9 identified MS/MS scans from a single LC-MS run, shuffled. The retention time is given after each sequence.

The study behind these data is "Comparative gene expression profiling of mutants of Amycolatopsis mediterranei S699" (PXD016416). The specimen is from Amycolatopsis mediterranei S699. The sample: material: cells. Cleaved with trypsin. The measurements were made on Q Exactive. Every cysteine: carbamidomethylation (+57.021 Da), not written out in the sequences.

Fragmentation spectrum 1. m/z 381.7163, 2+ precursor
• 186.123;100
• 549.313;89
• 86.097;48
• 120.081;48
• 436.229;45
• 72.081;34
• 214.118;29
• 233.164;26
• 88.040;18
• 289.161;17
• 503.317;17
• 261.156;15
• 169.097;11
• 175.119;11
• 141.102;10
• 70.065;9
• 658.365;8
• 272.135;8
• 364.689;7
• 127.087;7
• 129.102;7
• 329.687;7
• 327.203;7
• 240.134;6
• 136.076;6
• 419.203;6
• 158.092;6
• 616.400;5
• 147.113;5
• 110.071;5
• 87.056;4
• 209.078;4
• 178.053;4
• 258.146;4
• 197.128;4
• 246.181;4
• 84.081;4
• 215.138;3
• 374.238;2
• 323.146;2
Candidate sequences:
1. NVLFGGR, 0.99
Peak annotations: 175.119 -> y1; 289.161 -> y3; 436.229 -> y4; 549.313 -> y5; 214.118 -> b2; 327.203 -> b3; 158.092 -> y1-NH3; 272.135 -> y3-NH3; 419.203 -> y4-NH3; 87.056 -> a1; 186.123 -> a2; 72.081 -> imm. V; 86.097 -> imm. L/I; 120.081 -> imm. F
Recorded at 43.3 min

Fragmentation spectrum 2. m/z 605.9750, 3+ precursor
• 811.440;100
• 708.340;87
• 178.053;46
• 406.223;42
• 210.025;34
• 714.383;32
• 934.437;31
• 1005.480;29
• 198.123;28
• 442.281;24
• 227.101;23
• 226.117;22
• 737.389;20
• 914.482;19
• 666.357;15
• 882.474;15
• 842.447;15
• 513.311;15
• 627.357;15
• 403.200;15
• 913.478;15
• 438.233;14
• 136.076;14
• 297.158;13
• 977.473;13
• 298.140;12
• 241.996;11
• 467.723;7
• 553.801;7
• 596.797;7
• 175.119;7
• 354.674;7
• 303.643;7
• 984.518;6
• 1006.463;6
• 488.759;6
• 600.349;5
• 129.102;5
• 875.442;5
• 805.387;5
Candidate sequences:
1. RPAGPGGDPEAPSNAPGLR, 0.99
Peak annotations: 175.119 -> y1; 442.281 -> y4; 513.311 -> y5; 627.357 -> y6; 714.383 -> y7; 811.440 -> y8; 406.223 -> y8++; 882.474 -> y9; 297.158 -> b7++; 708.340 -> b8; 354.674 -> b8++; 805.387 -> b9; 403.200 -> b9++; 934.437 -> b10; 467.723 -> b10++; 1005.480 -> b11; 977.473 -> a11; 226.117 -> int. PAG; 227.101 -> int. PE; 298.140 -> int. PEA
Recorded at 36.4 min

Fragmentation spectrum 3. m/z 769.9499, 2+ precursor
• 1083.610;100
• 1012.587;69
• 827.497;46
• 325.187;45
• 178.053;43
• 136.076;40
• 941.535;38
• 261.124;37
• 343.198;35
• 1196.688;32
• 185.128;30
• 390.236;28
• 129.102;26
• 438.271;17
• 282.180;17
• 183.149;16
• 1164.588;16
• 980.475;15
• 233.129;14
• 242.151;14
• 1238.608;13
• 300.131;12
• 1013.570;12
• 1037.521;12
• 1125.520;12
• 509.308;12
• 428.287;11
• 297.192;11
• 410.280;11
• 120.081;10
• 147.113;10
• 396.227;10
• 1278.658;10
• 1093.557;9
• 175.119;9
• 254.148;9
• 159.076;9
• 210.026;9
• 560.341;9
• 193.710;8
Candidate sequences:
1. LAGTIAANGPLAVAATK, 0.99
Peak annotations: 147.113 -> y1; 390.236 -> y4; 560.341 -> y6; 827.497 -> y9; 941.535 -> y10; 1012.587 -> y11; 1083.610 -> y12; 1196.688 -> y13; 185.128 -> b2; 242.151 -> b3; 343.198 -> b4; 129.102 -> y1-H2O; 325.187 -> b4-H2O; 438.271 -> b5-H2O; 509.308 -> b6-H2O; 159.076 -> int. GT; 282.180 -> int. PLA
Recorded at 41.6 min

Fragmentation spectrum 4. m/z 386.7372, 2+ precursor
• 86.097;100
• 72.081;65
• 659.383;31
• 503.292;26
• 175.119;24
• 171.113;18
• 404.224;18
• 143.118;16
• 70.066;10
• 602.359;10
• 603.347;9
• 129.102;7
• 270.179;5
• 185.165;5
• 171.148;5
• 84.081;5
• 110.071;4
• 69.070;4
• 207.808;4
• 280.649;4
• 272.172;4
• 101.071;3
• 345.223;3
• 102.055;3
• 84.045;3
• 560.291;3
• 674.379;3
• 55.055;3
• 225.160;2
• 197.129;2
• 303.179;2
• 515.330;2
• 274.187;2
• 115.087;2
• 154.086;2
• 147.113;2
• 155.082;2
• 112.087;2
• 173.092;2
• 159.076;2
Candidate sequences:
1. IGVVTQR, 0.99
Peak annotations: 175.119 -> y1; 303.179 -> y2; 404.224 -> y3; 503.292 -> y4; 602.359 -> y5; 659.383 -> y6; 171.113 -> b2; 270.179 -> b3; 143.118 -> a2; 72.081 -> imm. V; 84.045 -> imm. Q-NH3; 86.097 -> imm. L/I; 101.071 -> imm. Q; 112.087 -> imm. R-NH3
Recorded at 25.9 min

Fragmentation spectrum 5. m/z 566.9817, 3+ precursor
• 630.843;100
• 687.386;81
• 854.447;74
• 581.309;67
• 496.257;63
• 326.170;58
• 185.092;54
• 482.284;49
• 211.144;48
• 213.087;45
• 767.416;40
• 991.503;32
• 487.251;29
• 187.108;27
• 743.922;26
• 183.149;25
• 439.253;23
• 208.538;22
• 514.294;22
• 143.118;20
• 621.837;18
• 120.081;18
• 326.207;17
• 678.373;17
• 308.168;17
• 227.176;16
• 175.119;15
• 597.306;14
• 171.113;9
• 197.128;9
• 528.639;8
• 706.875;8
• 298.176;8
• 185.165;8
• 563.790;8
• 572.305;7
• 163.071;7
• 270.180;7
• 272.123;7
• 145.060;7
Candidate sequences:
1. DPILVGLHSGIDHLGR, 0.99
Peak annotations: 175.119 -> y1; 482.284 -> y4; 597.306 -> y5; 767.416 -> y7; 854.447 -> y8; 991.503 -> y9; 496.257 -> y9++; 581.309 -> y11++; 630.843 -> y12++; 687.386 -> y13++; 743.922 -> y14++; 528.639 -> y15+++; 213.087 -> b2; 326.170 -> b3; 439.253 -> b4; 487.251 -> y9-H2O++; 572.305 -> y11-H2O++; 621.837 -> y12-H2O++; 678.373 -> y13-H2O++; 185.092 -> a2; 298.176 -> a3; 143.118 -> int. GL-CO; 145.060 -> int. SG; 171.113 -> int. GL; 183.149 -> int. PI-CO; 211.144 -> int. PI; 227.176 -> int. IL; 270.180 -> int. LVG
Recorded at 43.8 min

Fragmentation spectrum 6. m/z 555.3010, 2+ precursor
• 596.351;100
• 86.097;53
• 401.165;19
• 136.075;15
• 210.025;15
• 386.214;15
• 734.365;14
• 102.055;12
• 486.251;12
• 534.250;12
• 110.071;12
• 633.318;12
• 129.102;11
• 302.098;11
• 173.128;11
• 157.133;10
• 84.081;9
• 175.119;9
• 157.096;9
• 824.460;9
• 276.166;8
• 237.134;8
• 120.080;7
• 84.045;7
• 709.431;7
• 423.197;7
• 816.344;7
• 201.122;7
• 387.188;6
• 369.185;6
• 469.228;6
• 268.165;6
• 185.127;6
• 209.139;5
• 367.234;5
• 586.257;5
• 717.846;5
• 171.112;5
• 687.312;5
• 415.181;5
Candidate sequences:
1. VGEDIPLPGGR, 0.99
Peak annotations: 175.119 -> y1; 386.214 -> y4; 596.351 -> y6; 709.431 -> y7; 824.460 -> y8; 157.096 -> b2; 401.165 -> b4; 369.185 -> y4-NH3; 129.102 -> a2; 268.165 -> int. LPG; 302.098 -> int. GED; 415.181 -> int. GEDI; 84.045 -> imm. E-H2O; 86.097 -> imm. L/I; 102.055 -> imm. E
Recorded at 43.9 min

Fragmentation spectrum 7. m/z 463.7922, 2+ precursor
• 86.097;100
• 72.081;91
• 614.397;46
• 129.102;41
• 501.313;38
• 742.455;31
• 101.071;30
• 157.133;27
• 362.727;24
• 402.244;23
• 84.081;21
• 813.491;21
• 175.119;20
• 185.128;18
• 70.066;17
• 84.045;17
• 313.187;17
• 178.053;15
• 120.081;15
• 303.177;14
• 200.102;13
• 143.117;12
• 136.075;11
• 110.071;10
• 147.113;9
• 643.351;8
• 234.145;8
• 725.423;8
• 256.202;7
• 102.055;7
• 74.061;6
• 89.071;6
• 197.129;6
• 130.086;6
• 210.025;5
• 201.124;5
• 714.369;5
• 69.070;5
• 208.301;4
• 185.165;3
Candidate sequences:
1. IAQLVVQR, 0.99
Peak annotations: 175.119 -> y1; 303.177 -> y2; 402.244 -> y3; 501.313 -> y4; 614.397 -> y5; 742.455 -> y6; 813.491 -> y7; 185.128 -> b2; 313.187 -> b3; 725.423 -> y6-NH3; 157.133 -> a2; 200.102 -> int. AQ; 72.081 -> imm. V; 84.045 -> imm. Q-NH3; 86.097 -> imm. L/I; 101.071 -> imm. Q
Recorded at 39.1 min

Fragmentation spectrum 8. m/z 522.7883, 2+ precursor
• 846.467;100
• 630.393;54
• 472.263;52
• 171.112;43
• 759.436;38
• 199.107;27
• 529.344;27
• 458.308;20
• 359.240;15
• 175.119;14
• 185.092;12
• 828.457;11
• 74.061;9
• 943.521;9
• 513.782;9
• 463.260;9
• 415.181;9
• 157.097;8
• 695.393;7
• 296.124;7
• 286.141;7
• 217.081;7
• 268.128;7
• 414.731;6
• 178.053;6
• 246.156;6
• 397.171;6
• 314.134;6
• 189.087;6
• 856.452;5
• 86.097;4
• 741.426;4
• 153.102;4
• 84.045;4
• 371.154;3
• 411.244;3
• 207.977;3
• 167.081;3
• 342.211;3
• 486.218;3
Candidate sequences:
1. TPSETAVLAR, 0.99
Peak annotations: 175.119 -> y1; 246.156 -> y2; 359.240 -> y3; 458.308 -> y4; 529.344 -> y5; 630.393 -> y6; 759.436 -> y7; 846.467 -> y8; 943.521 -> y9; 472.263 -> y9++; 199.107 -> b2; 286.141 -> b3; 415.181 -> b4; 342.211 -> y3-NH3; 741.426 -> y7-H2O; 828.457 -> y8-H2O; 414.731 -> y8-H2O++; 463.260 -> y9-H2O++; 268.128 -> b3-H2O; 397.171 -> b4-H2O; 74.061 -> a1; 171.112 -> a2; 513.782 -> precursor-H2O++; 157.097 -> int. PS-CO; 167.081 -> int. PS-H2O; 185.092 -> int. PS; 189.087 -> int. SE-CO; 217.081 -> int. SE; 296.124 -> int. PSE-H2O; 314.134 -> int. PSE; 486.218 -> int. PSETA; 84.045 -> imm. E-H2O; 86.097 -> imm. L/I
Recorded at 30.1 min

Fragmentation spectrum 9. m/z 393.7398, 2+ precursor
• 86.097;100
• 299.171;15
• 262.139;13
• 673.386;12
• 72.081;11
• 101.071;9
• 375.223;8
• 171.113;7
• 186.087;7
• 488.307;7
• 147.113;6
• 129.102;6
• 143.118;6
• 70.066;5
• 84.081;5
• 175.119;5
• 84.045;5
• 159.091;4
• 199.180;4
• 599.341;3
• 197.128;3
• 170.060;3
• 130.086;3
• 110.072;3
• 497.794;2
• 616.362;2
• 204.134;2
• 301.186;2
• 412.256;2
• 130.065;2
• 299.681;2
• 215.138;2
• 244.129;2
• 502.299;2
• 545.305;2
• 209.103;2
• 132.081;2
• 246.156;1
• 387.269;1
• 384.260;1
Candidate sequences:
1. LGQLIDK, 0.99
Peak annotations: 147.113 -> y1; 262.139 -> y2; 375.223 -> y3; 488.307 -> y4; 616.362 -> y5; 673.386 -> y6; 171.113 -> b2; 299.171 -> b3; 412.256 -> b4; 129.102 -> y1-H2O; 130.086 -> y1-NH3; 244.129 -> y2-H2O; 599.341 -> y5-NH3; 299.681 -> y5-H2O++; 143.118 -> a2; 384.260 -> a4; 186.087 -> int. GQ; 84.045 -> imm. Q-NH3; 84.081 -> imm. K-NH3; 86.097 -> imm. L/I; 101.071 -> imm. Q
Recorded at 30.7 min